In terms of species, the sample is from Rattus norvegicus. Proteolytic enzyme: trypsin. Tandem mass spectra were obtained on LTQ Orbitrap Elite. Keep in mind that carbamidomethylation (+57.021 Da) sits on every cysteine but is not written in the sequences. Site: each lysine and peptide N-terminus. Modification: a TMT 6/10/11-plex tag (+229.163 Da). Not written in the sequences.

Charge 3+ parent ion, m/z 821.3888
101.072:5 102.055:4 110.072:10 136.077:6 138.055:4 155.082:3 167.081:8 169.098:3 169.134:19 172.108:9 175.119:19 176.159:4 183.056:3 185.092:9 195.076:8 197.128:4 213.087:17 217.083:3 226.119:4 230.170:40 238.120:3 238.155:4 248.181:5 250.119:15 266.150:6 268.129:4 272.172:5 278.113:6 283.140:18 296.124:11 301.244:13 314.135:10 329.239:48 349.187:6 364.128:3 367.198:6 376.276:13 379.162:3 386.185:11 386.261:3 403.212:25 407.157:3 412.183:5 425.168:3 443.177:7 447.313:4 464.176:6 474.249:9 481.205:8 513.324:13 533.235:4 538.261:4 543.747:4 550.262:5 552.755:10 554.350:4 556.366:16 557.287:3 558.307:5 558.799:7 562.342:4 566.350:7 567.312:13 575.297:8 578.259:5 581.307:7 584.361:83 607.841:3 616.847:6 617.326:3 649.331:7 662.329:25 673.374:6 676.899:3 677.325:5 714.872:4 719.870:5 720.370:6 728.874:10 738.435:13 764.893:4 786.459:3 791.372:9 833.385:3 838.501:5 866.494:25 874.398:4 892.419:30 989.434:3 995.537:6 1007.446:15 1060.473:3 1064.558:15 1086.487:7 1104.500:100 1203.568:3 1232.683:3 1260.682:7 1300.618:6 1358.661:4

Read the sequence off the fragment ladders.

For the precursor at m/z 821.3888 in charge state 3+, the neutral mass is 2461.145 Da.

y-ion ladder, read starting at the C-terminus, from H2O plus a proton (19.018):
y1 175.119: +156.101 = R
y3 403.212: +228.093 = a gap that may be D + L/I, or E + V, or M + P, or N + N (this step gives no order)
y4 474.249: +71.037 = A
y5 575.297: +101.048 = T
y6 662.329: +87.032 = S
y7 791.372: +129.043 = E
y8 892.419: +101.047 = T
y9 1007.446: +115.027 = D
y10 1104.500: +97.054 = P
y11 1203.568: +99.068 = V
y12 1300.618: +97.050 = P
Delta (MH+ - last y): 1161.53 = a gap, not read here

b series, N-terminal residue first, counted from a proton (1.007):
b1 329.239: +328.232 = V with the terminal +229.16
b3 513.324: +184.085 = a gap that may be P + S (this step gives no order)
b4 584.361: +71.037 = A
b6 738.435: +154.074 = a gap that may be G + P (this step gives no order)
b7 866.494: +128.059 = Q
b8 995.537: +129.043 = E
b? 1358.661: +363.124 = a gap, not read here

Across the two ladders, b 995.537 to the complement of y 1300.618: 167.00 = S(+79.97)

These singly charged ions give only part of the sequence: V(184.085 Da)A(154.074 Da)QES[+79.9663]PVPDTESTA(228.093 Da)R.

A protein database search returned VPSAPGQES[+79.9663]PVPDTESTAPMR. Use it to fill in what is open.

Gap 184.085 -> PS (184.085)
Gap 154.074 -> PG (154.074)
Gap 228.093 -> PM (228.093)
Calculated mass 2461.140 Da; observed 2461.145 Da.

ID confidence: 99%
Explained peaks:
| m/z | ion |
|---|---|
| 175.119 | y1 |
| 403.212 | y3 |
| 474.249 | y4 |
| 575.297 | y5 |
| 662.329 | y6 |
| 791.372 | y7 |
| 892.419 | y8 |
| 1007.446 | y9 |
| 1104.500 | y10 |
| 552.755 | y10 2+ |
| 1203.568 | y11 |
| 1300.618 | y12 |
| 329.239 | b1 |
| 513.324 | b3 |
| 584.361 | b4 |
| 738.435 | b6 |
| 866.494 | b7 |
| 995.537 | b8 |
| 1358.661 | b11 |
| 386.185 | y3-NH3 |
| 557.287 | y5-H2O |
| 989.434 | y9-H2O |
| 1086.487 | y10-H2O |
| 543.747 | y10-H2O 2+ |
| 566.350 | b4-H2O |
| 1064.558 | b9-H3PO4 |
| 1260.682 | b11-H3PO4 |
| 301.244 | a1 |
| 556.366 | a4 |
| 838.501 | a7 |
| 155.082 | internal PG |
| 167.081 | internal PS-H2O |
| 169.098 | internal AP |
| 169.134 | internal PV-CO |
| 185.092 | internal PS |
| 197.128 | internal PV |
| 213.087 | internal PD |
| 217.083 | internal DT |
| 226.119 | internal APG |
| 283.140 | internal PGQ |
| 296.124 | internal PDT-H2O |
| 314.135 | internal PDT |
| 364.128 | internal S[+79.9663]PV |
| 412.183 | internal PGQE |
| 443.177 | internal PDTE |
| 538.261 | internal PSAPGQ |
| 101.072 | Imm-Q |
| 102.055 | Imm-E |
| 230.170 | whole tag |